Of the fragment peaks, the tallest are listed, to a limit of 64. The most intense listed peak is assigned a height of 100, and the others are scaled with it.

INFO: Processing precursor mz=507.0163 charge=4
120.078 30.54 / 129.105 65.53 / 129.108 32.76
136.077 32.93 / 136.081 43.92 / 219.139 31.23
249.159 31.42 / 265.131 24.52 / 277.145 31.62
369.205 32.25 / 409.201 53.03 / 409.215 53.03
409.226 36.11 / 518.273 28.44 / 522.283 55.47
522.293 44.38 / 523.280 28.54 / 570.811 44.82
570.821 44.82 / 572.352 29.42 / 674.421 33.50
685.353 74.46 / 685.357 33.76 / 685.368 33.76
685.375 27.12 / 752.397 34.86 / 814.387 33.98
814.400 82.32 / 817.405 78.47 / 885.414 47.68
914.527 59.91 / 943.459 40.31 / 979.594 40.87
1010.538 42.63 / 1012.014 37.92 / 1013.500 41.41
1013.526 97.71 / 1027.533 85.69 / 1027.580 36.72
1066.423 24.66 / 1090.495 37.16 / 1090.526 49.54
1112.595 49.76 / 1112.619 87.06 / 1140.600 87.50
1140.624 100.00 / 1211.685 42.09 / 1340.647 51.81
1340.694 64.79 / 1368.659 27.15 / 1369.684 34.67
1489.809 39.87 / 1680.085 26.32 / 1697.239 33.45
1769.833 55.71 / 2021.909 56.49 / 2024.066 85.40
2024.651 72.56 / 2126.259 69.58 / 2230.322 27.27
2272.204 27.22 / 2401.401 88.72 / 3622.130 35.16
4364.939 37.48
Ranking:
1. LRKMGAPESGLAEYLFDK (prob. 90%)
Calculated monoisotopic mass: 2024.0401 Da
Precursor error: -2.0 ppm
Share of listed intensity explained: 26%
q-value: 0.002
Protein: Ferritin heavy chain (FTH1, P02794)
Protein's organism: Homo sapiens
Measured neutral mass: 2024.036 Da
Stretches of unproven order: L1-K3, M4-A6, P7-G10, F16-K18
Identified fragments:
immonium F	120.078
immonium Y	136.077
b7-NH3++	369.205
y3	409.215
y4	522.293
b11++	570.811
y5	685.357
b14++	752.397
y15++	814.387
y6	814.400
b10	1027.533
a11	1112.619
b11	1140.624
b13	1340.694
y12	1368.659

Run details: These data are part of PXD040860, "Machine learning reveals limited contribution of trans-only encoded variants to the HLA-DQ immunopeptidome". Sampled organism(s): Homo sapiens. Sample conditions: run type: fraction series; strain: IHW09093; material: HLA-homozygous B lymphoblastoid cells; medium: RPMI with 15% fetal bovine serum and sodium pyruvate; extract: HLA-DQ-bound peptides (SPVL3 antibody affinity eluate); fraction: RP-HPLC fraction 24. Enzyme: none (no digestion step). MS used: TripleTOF 5600.